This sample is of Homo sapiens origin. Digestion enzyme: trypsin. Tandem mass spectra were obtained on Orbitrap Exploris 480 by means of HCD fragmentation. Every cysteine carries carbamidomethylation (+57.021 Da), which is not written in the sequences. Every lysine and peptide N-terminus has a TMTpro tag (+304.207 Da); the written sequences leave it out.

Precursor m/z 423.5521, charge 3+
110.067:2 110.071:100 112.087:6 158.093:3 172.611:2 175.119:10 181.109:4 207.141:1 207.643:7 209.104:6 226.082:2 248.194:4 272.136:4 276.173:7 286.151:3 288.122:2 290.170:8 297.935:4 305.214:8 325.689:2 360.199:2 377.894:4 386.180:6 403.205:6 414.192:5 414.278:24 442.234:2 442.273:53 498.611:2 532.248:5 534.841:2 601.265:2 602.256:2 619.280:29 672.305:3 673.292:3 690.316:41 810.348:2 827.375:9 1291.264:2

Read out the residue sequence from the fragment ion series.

Charge 3+ and m/z 423.5521 put the neutral mass of the precursor at 1267.634 Da.

Start at 19.018 (water plus a proton) and follow the y series from the C-terminus:
y1 175.119: +156.101 = R
y3 403.205: +228.086 = maybe M + P, or N + N; order not shown
y4 532.248: +129.043 = E
y5 619.280: +87.032 = S
y6 690.316: +71.036 = A
y7 827.375: +137.059 = H
From the final y ion to the whole peptide (MH+): 441.27 = H with the terminal +304.21

That gives HHASE[228.086 Da]R; these steps do not settle the rest.

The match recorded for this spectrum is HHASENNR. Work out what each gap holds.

NN weighs 228.086, for the gap of 228.086.
The whole peptide comes to 1267.634 Da, against 1267.634 measured.

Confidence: 0.99
Peak labels: imm H 110.071, b1 442.273, y6 690.316, y5 619.280, a1 414.278, y1 175.119, y7 827.375, intact tag 305.214, b2^2 290.170, internal-HA 209.104, y3 403.205, imm R-NH3 112.087, y3-NH3 386.180, y7^2 414.192, y4 532.248, y2-NH3 272.136, internal-HA-CO 181.109, y6-NH3 673.292, y6-H2O 672.305, y1-NH3 158.093, y5-NH3 602.256, y5-H2O 601.265, y7-NH3 810.348, b3^2 325.689, b4-H2O^2 360.199